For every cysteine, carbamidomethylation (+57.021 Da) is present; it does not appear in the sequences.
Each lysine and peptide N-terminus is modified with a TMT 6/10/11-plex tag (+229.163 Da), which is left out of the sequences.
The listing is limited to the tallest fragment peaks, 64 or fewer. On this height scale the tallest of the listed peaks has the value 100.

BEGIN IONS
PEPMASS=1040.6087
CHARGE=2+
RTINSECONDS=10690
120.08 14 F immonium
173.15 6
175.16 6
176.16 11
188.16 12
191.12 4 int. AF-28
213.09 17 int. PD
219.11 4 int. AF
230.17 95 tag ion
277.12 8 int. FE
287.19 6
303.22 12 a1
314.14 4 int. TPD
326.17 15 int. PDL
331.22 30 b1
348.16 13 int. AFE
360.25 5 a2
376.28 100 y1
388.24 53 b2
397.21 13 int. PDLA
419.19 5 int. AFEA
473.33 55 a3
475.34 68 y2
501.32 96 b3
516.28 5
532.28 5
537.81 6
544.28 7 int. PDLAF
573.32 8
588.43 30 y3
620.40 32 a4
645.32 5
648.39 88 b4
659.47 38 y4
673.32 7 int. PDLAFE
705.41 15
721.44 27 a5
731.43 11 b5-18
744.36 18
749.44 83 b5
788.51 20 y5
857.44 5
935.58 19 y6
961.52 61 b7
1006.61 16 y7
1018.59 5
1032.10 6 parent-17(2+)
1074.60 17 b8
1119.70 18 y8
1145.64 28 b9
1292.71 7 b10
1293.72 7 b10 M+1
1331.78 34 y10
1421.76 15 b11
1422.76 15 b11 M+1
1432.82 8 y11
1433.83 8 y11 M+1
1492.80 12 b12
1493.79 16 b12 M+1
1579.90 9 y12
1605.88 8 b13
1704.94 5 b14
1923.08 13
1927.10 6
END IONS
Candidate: TGLFTPDLAFEAIVK
Probability correct: 0.99
Close rivals: none
Chemical formula: C93[13C]8H160N18[15N]2O26 | Precursor error: +0.3 ppm | Explained intensity: 91% | Cleavages seen: 13 of 14 | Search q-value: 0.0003

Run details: The sample derives from Homo sapiens. Sample details: material: lung tissue; clinical group: never-smoker lung adenocarcinoma without EGFR or ALK alteration; extract: tryptic peptides, high-pH reversed-phase fraction, global proteome; fraction: 15. The digest was prepared with trypsin. Note that the data were acquired on Q Exactive with HCD fragmentation.